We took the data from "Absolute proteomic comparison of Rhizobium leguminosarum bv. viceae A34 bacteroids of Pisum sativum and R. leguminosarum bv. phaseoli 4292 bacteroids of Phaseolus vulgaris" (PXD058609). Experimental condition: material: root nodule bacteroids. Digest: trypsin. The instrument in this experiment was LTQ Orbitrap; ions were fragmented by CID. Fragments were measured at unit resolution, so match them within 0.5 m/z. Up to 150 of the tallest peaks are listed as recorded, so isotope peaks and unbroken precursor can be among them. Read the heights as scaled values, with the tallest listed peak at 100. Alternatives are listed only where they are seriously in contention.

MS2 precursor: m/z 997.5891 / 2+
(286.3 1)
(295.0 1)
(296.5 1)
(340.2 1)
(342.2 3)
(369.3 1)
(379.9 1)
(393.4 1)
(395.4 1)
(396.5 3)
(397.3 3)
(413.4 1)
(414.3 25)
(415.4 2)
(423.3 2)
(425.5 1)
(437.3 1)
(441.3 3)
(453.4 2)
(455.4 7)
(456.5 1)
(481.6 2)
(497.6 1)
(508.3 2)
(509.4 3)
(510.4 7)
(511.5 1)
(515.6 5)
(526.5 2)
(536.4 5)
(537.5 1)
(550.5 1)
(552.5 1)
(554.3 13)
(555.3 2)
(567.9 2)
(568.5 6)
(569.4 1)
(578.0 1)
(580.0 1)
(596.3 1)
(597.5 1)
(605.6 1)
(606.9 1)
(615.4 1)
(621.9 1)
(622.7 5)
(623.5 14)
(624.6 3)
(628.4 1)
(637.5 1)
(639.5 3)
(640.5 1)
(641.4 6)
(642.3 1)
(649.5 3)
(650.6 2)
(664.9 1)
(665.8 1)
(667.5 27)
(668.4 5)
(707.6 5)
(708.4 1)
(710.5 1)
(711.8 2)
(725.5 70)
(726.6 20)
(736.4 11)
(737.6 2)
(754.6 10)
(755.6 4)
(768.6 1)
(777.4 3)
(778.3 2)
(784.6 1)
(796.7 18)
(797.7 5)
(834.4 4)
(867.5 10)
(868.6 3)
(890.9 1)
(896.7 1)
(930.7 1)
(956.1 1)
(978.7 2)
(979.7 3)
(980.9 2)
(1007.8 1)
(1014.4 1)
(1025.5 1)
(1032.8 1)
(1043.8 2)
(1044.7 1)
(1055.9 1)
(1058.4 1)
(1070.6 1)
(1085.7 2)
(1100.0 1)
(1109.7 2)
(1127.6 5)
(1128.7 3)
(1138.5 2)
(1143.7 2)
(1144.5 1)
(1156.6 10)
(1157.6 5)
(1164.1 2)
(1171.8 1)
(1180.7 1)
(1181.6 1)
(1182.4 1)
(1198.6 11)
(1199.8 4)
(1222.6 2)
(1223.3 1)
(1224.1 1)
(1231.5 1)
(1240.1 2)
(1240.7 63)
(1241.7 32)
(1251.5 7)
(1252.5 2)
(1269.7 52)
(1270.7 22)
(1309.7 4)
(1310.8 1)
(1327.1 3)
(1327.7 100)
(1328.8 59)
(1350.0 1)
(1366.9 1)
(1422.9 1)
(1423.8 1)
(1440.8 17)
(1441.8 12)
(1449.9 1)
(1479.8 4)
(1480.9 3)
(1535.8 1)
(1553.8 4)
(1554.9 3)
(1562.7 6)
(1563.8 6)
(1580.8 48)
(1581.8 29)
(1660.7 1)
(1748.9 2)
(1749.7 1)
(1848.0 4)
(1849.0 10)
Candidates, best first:
1. VDLLLISPFEAAPLTPAVK: 0.99
Mass error: +6.9 ppm | Intensity explained: 77% | Cleavages seen: 11 of 18 | Neutral mass: 1993.164 Da
What each peak is:
* 414.3 = y4
* 415.4 = y4+i
* 423.3 = b4-H2O
* 441.3 = b4
* 526.5 = a5
* 536.4 = b5-H2O
* 537.5 = b5-H2O+i
* 554.3 = b5
* 555.3 = b5+i
* 639.5 = a6
* 649.5 = b6-H2O
* 667.5 = b6
* 668.4 = b6+i
* 725.5 = y7
* 726.6 = y7+i
* 736.4 = b7-H2O
* 737.6 = b7-H2O+i
* 754.6 = b7
* 755.6 = b7+i
* 777.4 = y15^2
* 796.7 = y8
* 797.7 = y8+i
* 867.5 = y9
* 868.6 = y9+i
* 1109.7 = b10-H2O
* 1127.6 = b10
* 1128.7 = b10+i
* 1143.7 = y11
* 1144.5 = y11+i
* 1198.6 = b11
* 1240.7 = y12
* 1241.7 = y12+i
* 1269.7 = b12
* 1270.7 = b12+i
* 1309.7 = y13-H2O
* 1310.8 = y13-H2O+i
* 1327.7 = y13
* 1328.8 = y13+i
* 1440.8 = y14
* 1441.8 = y14+i
* 1479.8 = b14
* 1480.9 = b14+i
* 1580.8 = b15
* 1581.8 = b15+i
* 1848.0 = b18